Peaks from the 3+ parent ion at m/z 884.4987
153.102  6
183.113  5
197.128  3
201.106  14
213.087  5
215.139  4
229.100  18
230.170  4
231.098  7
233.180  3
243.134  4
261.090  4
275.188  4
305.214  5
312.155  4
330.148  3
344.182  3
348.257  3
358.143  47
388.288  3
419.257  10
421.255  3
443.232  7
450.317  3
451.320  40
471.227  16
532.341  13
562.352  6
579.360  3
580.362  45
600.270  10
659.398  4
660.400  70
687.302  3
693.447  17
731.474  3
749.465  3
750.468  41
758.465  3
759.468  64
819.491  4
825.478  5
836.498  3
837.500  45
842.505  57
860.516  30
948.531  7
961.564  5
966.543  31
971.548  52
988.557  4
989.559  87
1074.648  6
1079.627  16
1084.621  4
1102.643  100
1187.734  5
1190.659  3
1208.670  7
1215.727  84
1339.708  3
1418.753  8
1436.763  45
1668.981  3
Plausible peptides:
1. [+304.2071]-NLQVTELLPMEIESGLEK[+304.2071] [99%]
Modified residues: a TMTpro tag on the N-terminus and a TMTpro tag on K18
Molecular formula: C105[13C]14H201N23[15N]4O37S
Error: -0.2 ppm
Species: Rattus norvegicus
Residues the ladder does not order: none
Peaks accounted for:
153.102  6 [unassigned]
183.113  5 [unassigned]
197.128  3 [unassigned]
201.106  14 [int PM-CO]
213.087  5 [int TE-H2O]
215.139  4 [int EL-CO]
229.100  18 [int PM]
230.170  4 [unassigned]
231.098  7 [int TE]
233.180  3 [unassigned]
243.134  4 [int EL]
261.090  4 [int ME]
275.188  4 [unassigned]
305.214  5 [whole tag]
312.155  4 [unassigned]
330.148  3 [unassigned]
344.182  3 [int TEL]
348.257  3 [unassigned]
358.143  47 [int PME]
388.288  3 [unassigned]
419.257  10 [b1]
421.255  3 [unassigned]
443.232  7 [unassigned]
450.317  3 [unassigned]
451.320  40 [y1]
471.227  16 [int LPME]
532.341  13 [b2]
562.352  6 [y2-H2O]
579.360  3 [unassigned]
580.362  45 [y2]
600.270  10 [int PMEIE]
659.398  4 [unassigned]
660.400  70 [b3]
687.302  3 [int PMEIES]
693.447  17 [y3]
731.474  3 [a4]
749.465  3 [unassigned]
750.468  41 [y4]
758.465  3 [unassigned]
759.468  64 [b4]
819.491  4 [y5-H2O]
825.478  5 [unassigned]
836.498  3 [unassigned]
837.500  45 [y5]
842.505  57 [b5-H2O]
860.516  30 [b5]
948.531  7 [y6-H2O]
961.564  5 [a6]
966.543  31 [y6]
971.548  52 [b6-H2O]
988.557  4 [unassigned]
989.559  87 [b6]
1074.648  6 [a7]
1079.627  16 [y7]
1084.621  4 [unassigned]
1102.643  100 [b7]
1187.734  5 [a8]
1190.659  3 [y8-H2O]
1208.670  7 [y8]
1215.727  84 [b8]
1339.708  3 [y9]
1418.753  8 [y10-H2O]
1436.763  45 [y10]
1668.981  3 [unassigned]

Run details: Species: Rattus norvegicus. Conditions of this sample: material: hippocampus; time: aged (70 weeks old at start); tmt mix: ethanol gavage and water gavage rats; fraction: 2. Cleavage enzyme: trypsin. Spectra from Q Exactive HF.